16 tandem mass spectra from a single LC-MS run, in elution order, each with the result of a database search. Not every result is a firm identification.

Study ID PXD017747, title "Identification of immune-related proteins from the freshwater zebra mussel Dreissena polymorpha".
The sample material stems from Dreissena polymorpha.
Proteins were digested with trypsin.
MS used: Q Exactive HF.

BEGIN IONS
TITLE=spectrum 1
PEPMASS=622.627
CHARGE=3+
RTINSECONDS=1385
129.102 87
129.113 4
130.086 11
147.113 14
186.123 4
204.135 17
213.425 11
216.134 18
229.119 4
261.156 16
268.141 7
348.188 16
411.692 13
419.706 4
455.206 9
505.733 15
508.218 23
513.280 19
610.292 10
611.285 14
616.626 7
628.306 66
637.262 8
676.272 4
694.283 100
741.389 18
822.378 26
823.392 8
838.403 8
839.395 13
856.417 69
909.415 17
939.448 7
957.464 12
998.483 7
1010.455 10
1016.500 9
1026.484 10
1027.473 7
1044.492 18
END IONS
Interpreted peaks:
147.113 → y1
204.135 → y2
261.156 → y3
348.188 → y4
508.218 → y5
637.262 → y6
694.283 → y7
822.378 → y8
411.692 → y8^2
909.415 → y9
455.206 → y9^2
1010.455 → y10
505.733 → y10^2
513.280 → b4
628.306 → b5
741.389 → b6
856.417 → b7
957.464 → b8
1044.492 → b9
129.102 → y1-H2O
130.086 → y1-NH3
186.123 → y2-H2O
676.272 → y7-H2O
268.141 → b2-NH3
610.292 → b5-H2O
611.285 → b5-NH3
838.403 → b7-H2O
839.395 → b7-NH3
419.706 → b7-H2O^2
939.448 → b8-H2O
1026.484 → b9-H2O
1027.473 → b9-NH3
1016.500 → a9
616.626 → precursor-H2O^3
216.134 → internal-SK
229.119 → internal-LD
129.113 → imm(R)
Best hit: QRLDDLDTSKGEC(cam)SGGK
Probability: 99%

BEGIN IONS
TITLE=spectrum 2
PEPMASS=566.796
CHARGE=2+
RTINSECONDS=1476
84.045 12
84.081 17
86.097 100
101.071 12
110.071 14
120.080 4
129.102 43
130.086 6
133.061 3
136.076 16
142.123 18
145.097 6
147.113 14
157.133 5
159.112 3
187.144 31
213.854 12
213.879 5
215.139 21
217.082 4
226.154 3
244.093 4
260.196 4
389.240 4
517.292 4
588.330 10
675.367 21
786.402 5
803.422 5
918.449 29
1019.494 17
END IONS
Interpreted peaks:
147.113 → y1
260.196 → y2
389.240 → y3
517.292 → y4
588.330 → y5
675.367 → y6
803.422 → y7
918.449 → y8
1019.494 → y9
215.139 → b2
129.102 → y1-H2O
130.086 → y1-NH3
786.402 → y7-NH3
187.144 → a2
217.082 → internal-TD
244.093 → internal-DQ
84.045 → imm(E-H2O)
84.081 → imm(K-NH3)
86.097 → imm(L/I)
101.071 → imm(Q)
Best hit: ITDQSAQEIK
Probability: 99%

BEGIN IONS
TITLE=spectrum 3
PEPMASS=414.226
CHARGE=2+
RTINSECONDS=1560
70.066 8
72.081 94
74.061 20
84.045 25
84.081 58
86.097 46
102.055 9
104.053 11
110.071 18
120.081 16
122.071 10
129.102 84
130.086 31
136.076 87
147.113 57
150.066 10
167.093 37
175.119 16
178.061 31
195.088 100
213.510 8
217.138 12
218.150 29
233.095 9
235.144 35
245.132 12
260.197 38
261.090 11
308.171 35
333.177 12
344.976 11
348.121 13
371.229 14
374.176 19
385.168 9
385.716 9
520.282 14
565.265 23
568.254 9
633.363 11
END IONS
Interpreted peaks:
147.113 → y1
260.197 → y2
520.282 → y4
633.363 → y5
385.716 → y6^2
195.088 → b2
308.171 → b3
568.254 → b5
129.102 → y1-H2O
130.086 → y1-NH3
371.229 → y3-H2O
167.093 → a2
374.176 → internal-IME
84.045 → imm(E-H2O)
84.081 → imm(K-NH3)
86.097 → imm(L/I)
102.055 → imm(E)
104.053 → imm(M)
110.071 → imm(H)
Best hit: GHIMELK
Probability: 99%

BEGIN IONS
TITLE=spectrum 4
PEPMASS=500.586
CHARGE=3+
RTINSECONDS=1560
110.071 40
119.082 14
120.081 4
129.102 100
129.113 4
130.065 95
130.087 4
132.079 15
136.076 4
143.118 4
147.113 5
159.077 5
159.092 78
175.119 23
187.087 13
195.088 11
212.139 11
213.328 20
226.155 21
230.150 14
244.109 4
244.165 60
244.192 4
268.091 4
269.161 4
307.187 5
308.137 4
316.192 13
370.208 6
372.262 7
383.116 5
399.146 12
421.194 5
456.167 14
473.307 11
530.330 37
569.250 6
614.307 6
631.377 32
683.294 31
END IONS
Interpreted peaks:
147.113 → y1
244.165 → y2
372.262 → y3
473.307 → y4
530.330 → y5
631.377 → y6
316.192 → y6^2
399.146 → b3
456.167 → b4
569.250 → b5
683.294 → b7
129.102 → y1-H2O
130.087 → y1-NH3
226.155 → y2-H2O
307.187 → y6-H2O^2
159.077 → internal-TG
195.088 → internal-HG
212.139 → internal-TK-H2O
230.150 → internal-TK
244.109 → internal-GW
110.071 → imm(H)
159.092 → imm(W)
Best hit: TC(cam)HGLGGWTGTKPK
Probability: 99%

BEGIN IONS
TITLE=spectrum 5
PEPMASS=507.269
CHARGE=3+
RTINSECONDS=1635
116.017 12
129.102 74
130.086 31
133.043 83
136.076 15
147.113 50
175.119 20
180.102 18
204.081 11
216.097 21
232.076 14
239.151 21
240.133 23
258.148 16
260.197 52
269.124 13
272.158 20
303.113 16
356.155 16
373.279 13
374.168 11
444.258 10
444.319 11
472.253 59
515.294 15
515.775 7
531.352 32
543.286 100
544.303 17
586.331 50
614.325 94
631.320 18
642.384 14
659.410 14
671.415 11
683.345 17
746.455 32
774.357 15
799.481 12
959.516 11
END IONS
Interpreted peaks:
147.113 → y1
260.197 → y2
373.279 → y3
444.319 → y4
531.352 → y5
659.410 → y6
472.253 → b4
543.286 → b5
614.325 → b6
774.357 → b7
129.102 → y1-H2O
130.086 → y1-NH3
642.384 → y6-NH3
515.775 → y10-H2O^2
239.151 → b2-NH3
444.258 → a4
515.294 → a5
586.331 → a6
204.081 → internal-AC(cam)-CO
216.097 → internal-SQ
232.076 → internal-AC(cam)
272.158 → internal-SAI
303.113 → internal-AAC(cam)
374.168 → internal-SQSA
133.043 → imm(C(cam))
Best hit: VRSEAAC(cam)SQSAILK
Probability: 99%

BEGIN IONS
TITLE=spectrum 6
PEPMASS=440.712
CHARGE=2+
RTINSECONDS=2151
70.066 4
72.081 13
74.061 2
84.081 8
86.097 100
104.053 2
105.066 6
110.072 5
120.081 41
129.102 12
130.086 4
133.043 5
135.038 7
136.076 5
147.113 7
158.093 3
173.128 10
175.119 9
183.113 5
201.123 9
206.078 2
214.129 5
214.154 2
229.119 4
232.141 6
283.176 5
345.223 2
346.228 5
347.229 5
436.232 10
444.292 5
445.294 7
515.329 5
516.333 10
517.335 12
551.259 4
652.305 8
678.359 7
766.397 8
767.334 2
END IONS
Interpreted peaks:
175.119 → y1
436.232 → y3
551.259 → y4
652.305 → y5
767.334 → y6
229.119 → b2
158.093 → y1-NH3
201.123 → a2
74.061 → imm(T)
86.097 → imm(L/I)
120.081 → imm(F)
Best hit: LDTDFNR
Probability: 95%

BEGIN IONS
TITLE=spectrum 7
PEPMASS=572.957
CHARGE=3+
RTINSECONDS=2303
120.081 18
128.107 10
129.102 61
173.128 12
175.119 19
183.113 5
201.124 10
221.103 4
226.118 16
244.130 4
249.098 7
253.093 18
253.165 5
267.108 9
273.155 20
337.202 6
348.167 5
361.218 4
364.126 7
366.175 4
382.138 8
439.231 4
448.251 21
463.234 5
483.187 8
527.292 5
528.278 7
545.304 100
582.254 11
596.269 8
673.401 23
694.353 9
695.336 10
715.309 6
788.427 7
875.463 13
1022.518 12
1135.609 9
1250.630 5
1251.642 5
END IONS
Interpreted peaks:
175.119 → y1
361.218 → y3
448.251 → y4
545.304 → y5
273.155 → y5^2
673.401 → y6
337.202 → y6^2
788.427 → y7
875.463 → y8
1022.518 → y9
1135.609 → y10
1250.630 → y11
694.353 → y12^2
463.234 → y12^3
201.124 → b2
582.254 → b5
695.336 → b6
348.167 → b6^2
527.292 → y5-H2O
528.278 → y5-NH3
183.113 → b2-H2O
173.128 → a2
244.130 → internal-DK
249.098 → internal-EH-H2O
253.093 → internal-HD
267.108 → internal-EH
364.126 → internal-EHD-H2O
366.175 → internal-HDL
382.138 → internal-EHD
483.187 → internal-TEHD
120.081 → imm(F)
1251.642 → y11+i
Best hit: VTEHDLFSDKPSSVR
Probability: 99%

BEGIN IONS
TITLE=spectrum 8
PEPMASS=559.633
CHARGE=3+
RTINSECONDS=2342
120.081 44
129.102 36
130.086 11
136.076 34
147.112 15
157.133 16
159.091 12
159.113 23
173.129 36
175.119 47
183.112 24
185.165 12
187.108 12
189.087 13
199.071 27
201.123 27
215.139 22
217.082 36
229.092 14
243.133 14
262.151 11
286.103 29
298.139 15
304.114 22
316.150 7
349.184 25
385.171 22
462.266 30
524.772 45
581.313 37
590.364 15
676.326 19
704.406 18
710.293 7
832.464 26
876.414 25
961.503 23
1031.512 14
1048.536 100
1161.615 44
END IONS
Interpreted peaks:
175.119 → y1
262.151 → y2
349.184 → y3
462.266 → y4
590.364 → y5
704.406 → y6
832.464 → y7
961.503 → y8
1048.536 → y9
524.772 → y9^2
1161.615 → y10
581.313 → y10^2
201.123 → b2
1031.512 → y9-NH3
183.112 → b2-H2O
173.129 → a2
159.113 → internal-SV-CO
187.108 → internal-SV
189.087 → internal-SE-CO
199.071 → internal-SE-H2O
217.082 → internal-SE
286.103 → internal-SES-H2O
298.139 → internal-ESV-H2O
304.114 → internal-SES
316.150 → internal-ESV
Best hit: LSESVISEQNKLSSR
Probability: 99%

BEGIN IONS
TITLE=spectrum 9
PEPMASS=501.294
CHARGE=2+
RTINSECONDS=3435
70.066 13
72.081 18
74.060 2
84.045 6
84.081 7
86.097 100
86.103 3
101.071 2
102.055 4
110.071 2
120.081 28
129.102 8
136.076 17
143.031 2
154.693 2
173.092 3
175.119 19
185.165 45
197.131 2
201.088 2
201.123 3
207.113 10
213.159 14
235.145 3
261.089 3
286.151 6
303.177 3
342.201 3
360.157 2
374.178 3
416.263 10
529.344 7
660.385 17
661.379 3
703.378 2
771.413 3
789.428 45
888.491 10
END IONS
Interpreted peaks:
175.119 → y1
303.177 → y2
416.263 → y3
529.344 → y4
660.385 → y5
789.428 → y6
888.491 → y7
213.159 → b2
342.201 → b3
286.151 → y2-NH3
771.413 → y6-H2O
185.165 → a2
261.089 → internal-EM
360.157 → internal-VEM
72.081 → imm(V)
84.045 → imm(E-H2O)
86.097 → imm(L/I)
101.071 → imm(Q)
102.055 → imm(E)
Best hit: IVEMLIQR
Probability: 99%

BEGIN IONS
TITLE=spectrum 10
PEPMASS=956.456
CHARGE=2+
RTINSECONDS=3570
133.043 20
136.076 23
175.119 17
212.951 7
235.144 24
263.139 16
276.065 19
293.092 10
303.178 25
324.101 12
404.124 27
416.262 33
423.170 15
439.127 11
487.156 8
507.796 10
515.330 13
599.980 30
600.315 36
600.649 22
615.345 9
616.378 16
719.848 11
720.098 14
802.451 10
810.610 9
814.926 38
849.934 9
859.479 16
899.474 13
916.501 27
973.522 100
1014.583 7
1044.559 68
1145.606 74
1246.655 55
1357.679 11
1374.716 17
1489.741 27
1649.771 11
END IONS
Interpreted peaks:
175.119 → y1
303.178 → y2
416.262 → y3
515.330 → y4
616.378 → y5
802.451 → y6
859.479 → y7
916.501 → y8
973.522 → y9
1044.559 → y10
1145.606 → y11
1246.655 → y12
1374.716 → y13
1489.741 → y14
1649.771 → y15
263.139 → b2
423.170 → b3
899.474 → y8-NH3
1357.679 → y13-NH3
235.144 → a2
276.065 → internal-C(cam)D
324.101 → internal-YC(cam)
404.124 → internal-C(cam)DQ
439.127 → internal-YC(cam)D
133.043 → imm(C(cam))
136.076 → imm(Y)
Best hit: VYC(cam)DQTTAGGGWTVIQR
Probability: 99%

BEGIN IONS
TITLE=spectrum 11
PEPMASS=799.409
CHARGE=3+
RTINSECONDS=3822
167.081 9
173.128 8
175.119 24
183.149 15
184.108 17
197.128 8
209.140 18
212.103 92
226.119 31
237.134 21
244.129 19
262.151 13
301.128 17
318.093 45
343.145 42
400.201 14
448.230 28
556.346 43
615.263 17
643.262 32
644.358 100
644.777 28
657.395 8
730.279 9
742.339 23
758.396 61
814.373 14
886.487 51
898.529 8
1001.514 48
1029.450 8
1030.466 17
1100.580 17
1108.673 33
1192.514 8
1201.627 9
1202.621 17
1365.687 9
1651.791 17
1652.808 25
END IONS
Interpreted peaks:
556.346 → y5
657.395 → y6
898.529 → y8
1108.673 → y10
318.093 → b3
644.777 → b12^2
Best hit: SDDLKDGSFAHDPIQLTPQALK
Probability: 60%
Next best: none of these (prob. 40%)

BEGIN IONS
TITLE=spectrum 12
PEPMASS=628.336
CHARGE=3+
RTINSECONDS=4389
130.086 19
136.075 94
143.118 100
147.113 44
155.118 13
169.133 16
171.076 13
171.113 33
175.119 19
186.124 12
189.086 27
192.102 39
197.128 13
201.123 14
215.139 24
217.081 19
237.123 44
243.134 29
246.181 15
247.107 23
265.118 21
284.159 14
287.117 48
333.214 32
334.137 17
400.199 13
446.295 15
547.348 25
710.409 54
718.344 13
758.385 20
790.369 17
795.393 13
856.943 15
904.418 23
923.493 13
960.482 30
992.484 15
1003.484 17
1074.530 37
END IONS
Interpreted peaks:
147.113 → y1
246.181 → y2
333.214 → y3
446.295 → y4
547.348 → y5
710.409 → y6
856.943 → y14^2
171.113 → b2
718.344 → b6
960.482 → b8
1074.530 → b9
130.086 → y1-NH3
215.139 → y4-NH3^2
143.118 → a2
201.123 → internal-IS
237.123 → internal-YT-CO
243.134 → internal-EL
247.107 → internal-YT-H2O
265.118 → internal-YT
136.075 → imm(Y)
Best hit: AVFDRELENVYTISVK
Probability: 99%

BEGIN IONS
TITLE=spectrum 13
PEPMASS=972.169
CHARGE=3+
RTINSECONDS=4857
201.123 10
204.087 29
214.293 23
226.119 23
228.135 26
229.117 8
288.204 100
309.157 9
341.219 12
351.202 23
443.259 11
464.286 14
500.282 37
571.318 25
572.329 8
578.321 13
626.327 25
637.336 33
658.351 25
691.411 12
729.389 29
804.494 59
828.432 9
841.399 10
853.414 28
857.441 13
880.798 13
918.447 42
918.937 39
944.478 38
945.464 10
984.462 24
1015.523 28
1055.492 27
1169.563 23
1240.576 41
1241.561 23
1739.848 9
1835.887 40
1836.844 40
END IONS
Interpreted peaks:
288.204 → y2
500.282 → y4
637.336 → y5
853.414 → y7
984.462 → y8
1055.492 → y9
1240.576 → y11
841.399 → y16^2
1835.887 → y18
918.447 → y18^2
626.327 → b7
201.123 → internal-SI
228.135 → internal-IN
229.117 → internal-DI
309.157 → internal-PGPG
341.219 → internal-INI
351.202 → internal-PPGV
464.286 → internal-PPGVI
Best hit: AGFPPGVINILPGPGSSIGQAMSEHPDIR
Probability: 90%

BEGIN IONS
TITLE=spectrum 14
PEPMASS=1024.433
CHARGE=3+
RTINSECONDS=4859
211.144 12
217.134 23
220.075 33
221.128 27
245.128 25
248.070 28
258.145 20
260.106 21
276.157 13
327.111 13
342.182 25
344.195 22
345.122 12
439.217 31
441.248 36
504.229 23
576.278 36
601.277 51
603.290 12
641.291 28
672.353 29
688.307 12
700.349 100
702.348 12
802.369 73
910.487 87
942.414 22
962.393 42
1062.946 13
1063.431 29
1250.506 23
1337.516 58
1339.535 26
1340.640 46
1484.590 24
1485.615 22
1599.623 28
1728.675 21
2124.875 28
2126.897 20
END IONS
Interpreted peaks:
276.157 → y2
439.217 → y3
576.278 → y4
802.369 → y6
962.393 → y7
1250.506 → y9
1337.516 → y10
1484.590 → y11
1599.623 → y12
1728.675 → y13
2124.875 → y16
1062.946 → y16^2
248.070 → b2
345.122 → b3
688.307 → b6
258.145 → y2-H2O
327.111 → b3-H2O
220.075 → a2
211.144 → internal-PL
217.134 → internal-PF-CO
245.128 → internal-PF
260.106 → internal-VC(cam)
342.182 → internal-PPF
344.195 → internal-PFV
441.248 → internal-PPFV
504.229 → internal-PFVC(cam)
601.277 → internal-PPFVC(cam)
641.291 → internal-PLWED
700.349 → internal-PPFVC(cam)V
Best hit: C(cam)SPPFVC(cam)VPLWEDFSC(cam)QC(cam)PEHYEK
Probability: 99%

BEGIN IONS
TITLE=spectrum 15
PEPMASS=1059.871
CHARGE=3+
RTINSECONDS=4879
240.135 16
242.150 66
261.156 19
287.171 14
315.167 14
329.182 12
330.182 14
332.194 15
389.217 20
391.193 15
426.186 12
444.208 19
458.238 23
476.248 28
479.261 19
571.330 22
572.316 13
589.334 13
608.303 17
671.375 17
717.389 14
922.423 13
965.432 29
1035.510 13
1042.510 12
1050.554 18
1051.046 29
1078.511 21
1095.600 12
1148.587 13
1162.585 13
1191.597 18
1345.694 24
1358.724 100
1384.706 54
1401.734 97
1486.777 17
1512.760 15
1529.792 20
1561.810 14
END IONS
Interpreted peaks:
261.156 → y2
332.194 → y3
479.261 → y4
240.135 → y4^2
608.303 → y5
1095.600 → y9
315.167 → b4
444.208 → b5
671.375 → b7
1345.694 → b13
1162.585 → b22^2
1529.792 → y28-H2O^2
287.171 → a4
329.182 → internal-TLN
389.217 → internal-LQF
Best hit: TGGVEKVESMLTLNSANHDVLQFVEFANK
Probability: 90%

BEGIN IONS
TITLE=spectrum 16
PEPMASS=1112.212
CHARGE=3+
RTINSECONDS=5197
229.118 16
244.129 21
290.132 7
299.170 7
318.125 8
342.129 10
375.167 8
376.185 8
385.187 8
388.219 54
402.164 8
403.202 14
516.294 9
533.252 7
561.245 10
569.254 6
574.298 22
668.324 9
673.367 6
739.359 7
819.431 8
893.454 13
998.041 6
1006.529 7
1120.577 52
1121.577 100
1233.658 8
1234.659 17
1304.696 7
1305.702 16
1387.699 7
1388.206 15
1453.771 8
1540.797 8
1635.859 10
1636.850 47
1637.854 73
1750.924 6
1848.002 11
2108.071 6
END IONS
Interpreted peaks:
388.219 → y4
574.298 → y5
673.367 → y6
893.454 → y8
1006.529 → y9
1387.699 → y26^2
244.129 → b3
375.167 → b4
561.245 → b5
533.252 → a5
342.129 → internal-PED
569.254 → internal-PEDLN
668.324 → internal-PEDLNV
1388.206 → y26^2+i
Best hit: GSVMWPEDLNVAIEDKDSTGALLGYVWPSGK
Probability: 90%